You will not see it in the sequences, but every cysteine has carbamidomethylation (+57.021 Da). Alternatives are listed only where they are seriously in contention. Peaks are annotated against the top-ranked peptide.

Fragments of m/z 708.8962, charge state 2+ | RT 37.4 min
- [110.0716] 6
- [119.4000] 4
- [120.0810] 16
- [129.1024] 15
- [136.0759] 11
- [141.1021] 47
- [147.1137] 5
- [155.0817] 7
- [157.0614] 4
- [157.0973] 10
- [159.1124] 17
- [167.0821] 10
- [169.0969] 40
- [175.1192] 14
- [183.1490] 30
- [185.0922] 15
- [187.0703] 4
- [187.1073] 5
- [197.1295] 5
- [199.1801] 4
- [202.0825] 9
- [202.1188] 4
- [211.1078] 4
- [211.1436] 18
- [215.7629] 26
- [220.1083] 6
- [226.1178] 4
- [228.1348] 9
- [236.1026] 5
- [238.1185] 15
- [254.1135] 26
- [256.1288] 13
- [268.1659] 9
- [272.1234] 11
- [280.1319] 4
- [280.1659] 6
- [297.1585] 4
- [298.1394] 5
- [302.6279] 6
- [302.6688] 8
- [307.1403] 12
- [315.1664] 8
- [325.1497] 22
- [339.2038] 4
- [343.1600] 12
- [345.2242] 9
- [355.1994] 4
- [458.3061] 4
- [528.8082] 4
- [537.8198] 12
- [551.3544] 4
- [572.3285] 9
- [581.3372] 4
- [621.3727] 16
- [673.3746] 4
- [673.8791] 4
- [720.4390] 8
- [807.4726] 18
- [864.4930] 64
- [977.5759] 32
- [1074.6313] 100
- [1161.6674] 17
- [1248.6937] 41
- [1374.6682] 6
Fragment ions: y1 +R = 175.1192; y3 +GL = 345.2242; y4 +L = 458.3061; y5 +Y = 621.3727; y6 +V = 720.4390; y7 +S = 807.4726; y8 +G = 864.4930; y9 +L = 977.5759; y10 +P = 1074.6313; y10²⁺ = 537.8198; y11 +S = 1161.6674; y11²⁺ = 581.3372; y12 +S = 1248.6937; y13²⁺ +P = 673.3746; b2 +AP = 169.0969; b3 +S = 256.1288; b4 +S = 343.1600; y10-H2O²⁺ = 528.8082; y11-H2O²⁺ = 572.3285; b3-H2O = 238.1185; b4-H2O = 325.1497; a2 = 141.1021; a3 = 228.1348; a4 = 315.1664; internal PS-CO = 157.0973; internal SV-CO = 159.1124; internal PS-H2O = 167.0821; internal PL-CO = 183.1490; internal PS = 185.0922; internal SV = 187.1073; internal PL = 211.1436; internal PSS-H2O = 254.1135; internal PLG = 268.1659; internal PSS = 272.1234; internal SPLG = 355.1994; Y immonium = 136.0759; y13²⁺ 13C = 673.8791
Leading candidate: APSSPLGSVYLGLR
Confidence in the match: very high
Other candidates: none close
Modified residues: none
Calculated monoisotopic mass: 1415.7773 Da
Mass error: +0.4 ppm
Explained intensity: 79%
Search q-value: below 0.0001
Protein: FERM domain containing protein 3 (EmuJ_000890800, A0A068YG04)
Location: 298-311
Taxon: Echinococcus multilocularis
Observed mass: 1415.778 Da

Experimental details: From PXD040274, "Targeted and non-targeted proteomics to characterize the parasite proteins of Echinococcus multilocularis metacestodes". The biological material was derived from Echinococcus multilocularis. Experimental condition: material: metacestode vesicle tissue; method: nanoLC C18, Q Exactive, data-dependent label-free. The digestion used trypsin. Fragmentation by HCD.